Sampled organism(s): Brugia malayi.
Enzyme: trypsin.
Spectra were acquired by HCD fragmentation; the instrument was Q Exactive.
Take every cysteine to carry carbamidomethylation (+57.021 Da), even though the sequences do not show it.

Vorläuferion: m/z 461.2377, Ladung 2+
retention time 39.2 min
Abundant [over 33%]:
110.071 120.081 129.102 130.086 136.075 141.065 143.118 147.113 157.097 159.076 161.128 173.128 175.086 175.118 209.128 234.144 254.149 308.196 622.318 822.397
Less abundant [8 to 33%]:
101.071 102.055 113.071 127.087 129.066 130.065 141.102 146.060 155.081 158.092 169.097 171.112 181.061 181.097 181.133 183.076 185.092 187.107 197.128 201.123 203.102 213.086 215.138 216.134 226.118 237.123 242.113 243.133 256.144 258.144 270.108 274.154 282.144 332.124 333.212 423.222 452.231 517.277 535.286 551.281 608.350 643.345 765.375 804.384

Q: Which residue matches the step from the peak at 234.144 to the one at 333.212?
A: Gap 99.068: valine (V), residue mass 99.068.

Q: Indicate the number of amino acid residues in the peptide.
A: 8 residues.

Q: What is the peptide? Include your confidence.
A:
  VGTEW(ox)VSK (90%)

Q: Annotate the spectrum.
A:
* 102.055 = E immonium
* 129.102 = a_2
* 130.086 = y_1-NH3
* 147.113 = y_1
* 157.097 = b_2
* 216.134 = y_2-H2O
* 234.144 = y_2
* 258.144 = b_3
* 333.212 = y_3
* 452.231 = prec-H2O^2
* 517.277 = y_4-H2O
* 535.286 = y_4
* 765.375 = y_6
* 804.384 = y_7-H2O
* 822.397 = y_7

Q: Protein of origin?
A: Myosin heavy chain (Q04009), residues 404 to 411 (shared; other genes: 1).

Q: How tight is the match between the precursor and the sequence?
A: Calculated m/z 461.2375 implies an error of +0.5 ppm.

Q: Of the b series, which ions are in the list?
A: b2 and b3.

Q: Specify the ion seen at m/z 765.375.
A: For m/z 765.375, the assignment is y_6: the last 6 residues (TEWVSK), charge 1+.